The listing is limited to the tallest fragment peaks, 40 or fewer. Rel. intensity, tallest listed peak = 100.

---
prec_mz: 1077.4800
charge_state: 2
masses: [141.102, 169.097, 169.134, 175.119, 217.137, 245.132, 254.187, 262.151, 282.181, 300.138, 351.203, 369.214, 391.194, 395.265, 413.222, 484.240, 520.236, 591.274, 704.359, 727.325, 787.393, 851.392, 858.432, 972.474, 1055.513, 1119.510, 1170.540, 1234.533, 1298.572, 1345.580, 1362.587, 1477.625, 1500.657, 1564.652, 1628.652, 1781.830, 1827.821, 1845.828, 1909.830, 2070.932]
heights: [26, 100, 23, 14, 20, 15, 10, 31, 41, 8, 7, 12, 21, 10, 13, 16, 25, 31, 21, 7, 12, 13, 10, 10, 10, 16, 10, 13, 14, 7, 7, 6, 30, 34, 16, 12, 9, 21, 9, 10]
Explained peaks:
internal PAI 282.181
y14-CH4SO 1564.652
y2 262.151
y5 591.274
y4 520.236
y6 704.359
y17-CH4SO 1845.828
y3 391.194
a2 217.137
internal PAISD 484.240
y14 1628.652
y10-CH4SO 1119.510
b2 245.132
y1 175.119
b4 413.222
y11-CH4SO 1234.533
y7 851.392
y7-CH4SO 787.393
internal PAIS 369.214
y9-CH4SO 972.474
y8-CH4SO 858.432
y17 1909.830
internal MPA 300.138
y12-CH4SO 1362.587
y13-CH4SO 1477.625
Match: LMPAISDQDM(ox)NAM(ox)LAEESR - confident
Mods: oxidation on M10 and oxidation on M13
Molecular formula: C86H144N24O34S3
Share of listed intensity explained: 61%
Residues the ladder does not order: L1-M2, P3-A4, S6-A12

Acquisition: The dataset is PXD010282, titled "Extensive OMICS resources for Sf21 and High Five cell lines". The study's record names Spodoptera frugiperda and Trichoplusia ni. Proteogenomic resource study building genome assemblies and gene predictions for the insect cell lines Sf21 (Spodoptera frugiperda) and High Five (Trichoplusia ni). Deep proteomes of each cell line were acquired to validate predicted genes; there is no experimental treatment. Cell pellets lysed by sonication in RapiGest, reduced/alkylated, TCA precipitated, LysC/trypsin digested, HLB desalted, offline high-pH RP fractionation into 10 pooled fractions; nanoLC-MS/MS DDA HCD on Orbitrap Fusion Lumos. Sample details: strain: Sf21; material: cells; extract: tryptic peptides, high pH reversed-phase prefractionated; method: MaxQuant Andromeda peak list, HCD FTMS. Proteolysis was carried out with trypsin. Where isotope peaks gave a fragment's charge, it was converted to its singly charged m/z.